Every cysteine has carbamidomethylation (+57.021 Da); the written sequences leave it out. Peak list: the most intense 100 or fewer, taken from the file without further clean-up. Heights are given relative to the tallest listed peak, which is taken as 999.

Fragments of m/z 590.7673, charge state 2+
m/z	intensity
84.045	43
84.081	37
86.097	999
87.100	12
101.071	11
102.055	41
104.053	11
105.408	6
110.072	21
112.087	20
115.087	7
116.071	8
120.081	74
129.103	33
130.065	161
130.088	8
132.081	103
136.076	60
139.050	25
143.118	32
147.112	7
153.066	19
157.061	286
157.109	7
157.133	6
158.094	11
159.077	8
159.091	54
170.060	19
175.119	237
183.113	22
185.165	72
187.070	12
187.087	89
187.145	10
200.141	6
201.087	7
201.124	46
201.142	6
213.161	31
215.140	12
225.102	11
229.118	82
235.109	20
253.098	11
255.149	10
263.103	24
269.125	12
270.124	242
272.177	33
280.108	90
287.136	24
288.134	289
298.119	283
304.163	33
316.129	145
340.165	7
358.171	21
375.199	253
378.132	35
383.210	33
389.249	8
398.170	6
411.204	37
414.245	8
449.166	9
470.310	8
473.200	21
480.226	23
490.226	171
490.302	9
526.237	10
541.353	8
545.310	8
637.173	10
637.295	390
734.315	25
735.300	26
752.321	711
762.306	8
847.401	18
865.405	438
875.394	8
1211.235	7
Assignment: EWIDFDAER - 99%
Chemical formula: C53H73N13O18 | Monoisotopic mass: 1179.5197 Da | Precursor error: +0.3 ppm | Explained intensity: 73% | Bonds covered: 7 of 8 | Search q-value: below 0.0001
Ion assignments:
| m/z | ion |
|---|---|
| 175.12 | y1 |
| 304.16 | y2 |
| 375.20 | y3 |
| 490.23 | y4 |
| 637.30 | y5 |
| 752.32 | y6 |
| 865.41 | y7 |
| 316.13 | b2 |
| 157.11 | y1-H2O |
| 158.09 | y1-NH3 |
| 287.14 | y2-NH3 |
| 358.17 | y3-NH3 |
| 473.20 | y4-NH3 |
| 734.32 | y6-H2O |
| 735.30 | y6-NH3 |
| 847.40 | y7-H2O |
| 298.12 | b2-H2O |
| 411.20 | b3-H2O |
| 102.06 | a1 |
| 288.13 | a2 |
| 159.08 | internal-DA-CO |
| 187.07 | internal-DA |
| 201.09 | internal-AE |
| 201.12 | internal-ID-CO |
| 229.12 | internal-ID |
| 235.11 | internal-DF-CO |
| 263.10 | internal-DF |
| 378.13 | internal-DFD |
| 449.17 | internal-DFDA |
| 84.05 | E-H2O immonium |
| 86.10 | L/I immonium |
| 112.09 | R-NH3 immonium |
| 120.08 | F immonium |
| 159.09 | W immonium |
| 87.10 | L/I immonium iso1 |

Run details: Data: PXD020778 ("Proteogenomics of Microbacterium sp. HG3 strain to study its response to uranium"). The sample was sourced from Microbacterium sp. The sample: strain: HG3. Digestion enzyme: trypsin. Source instrument: Q Exactive HF.